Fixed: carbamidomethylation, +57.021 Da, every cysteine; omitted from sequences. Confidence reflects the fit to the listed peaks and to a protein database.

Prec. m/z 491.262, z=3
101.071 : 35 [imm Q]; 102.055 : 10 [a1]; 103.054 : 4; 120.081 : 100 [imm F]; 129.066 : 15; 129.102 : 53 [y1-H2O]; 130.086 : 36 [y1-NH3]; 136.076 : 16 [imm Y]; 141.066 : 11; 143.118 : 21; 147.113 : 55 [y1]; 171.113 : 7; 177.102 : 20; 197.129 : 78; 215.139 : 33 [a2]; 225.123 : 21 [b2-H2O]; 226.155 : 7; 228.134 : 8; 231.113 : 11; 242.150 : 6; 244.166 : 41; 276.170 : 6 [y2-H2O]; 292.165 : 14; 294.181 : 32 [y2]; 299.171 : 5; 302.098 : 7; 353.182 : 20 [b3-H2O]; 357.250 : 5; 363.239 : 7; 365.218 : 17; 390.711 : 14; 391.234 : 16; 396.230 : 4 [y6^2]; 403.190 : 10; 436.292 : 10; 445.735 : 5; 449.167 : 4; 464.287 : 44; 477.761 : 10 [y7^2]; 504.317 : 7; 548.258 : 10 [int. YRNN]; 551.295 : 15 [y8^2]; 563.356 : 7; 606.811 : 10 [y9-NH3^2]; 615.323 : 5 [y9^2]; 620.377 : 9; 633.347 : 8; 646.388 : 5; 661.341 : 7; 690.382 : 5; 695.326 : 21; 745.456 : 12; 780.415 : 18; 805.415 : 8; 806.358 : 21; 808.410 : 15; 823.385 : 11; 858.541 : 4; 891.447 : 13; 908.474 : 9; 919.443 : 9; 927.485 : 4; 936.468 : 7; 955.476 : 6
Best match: ELQFYRNNIFK
Confidence: high, 99%
Modified residues: none
Molecular formula: C69H102N18O18
Monoisotopic mass: 1470.7619 Da
Share of listed intensity explained: 44%
Bond coverage: 6 of 10
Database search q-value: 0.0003
Protein's organism: Mus musculus
Measured neutral mass: 1470.764 Da
Stretches of unproven order: E1-L2, R6-I9

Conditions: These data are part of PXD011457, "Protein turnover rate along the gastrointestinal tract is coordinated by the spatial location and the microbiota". Material from Mus musculus was analysed. Sample conditions: fraction: SAX fraction pH 11. Proteolytic enzyme: trypsin. MS2 fragmentation method: HCD.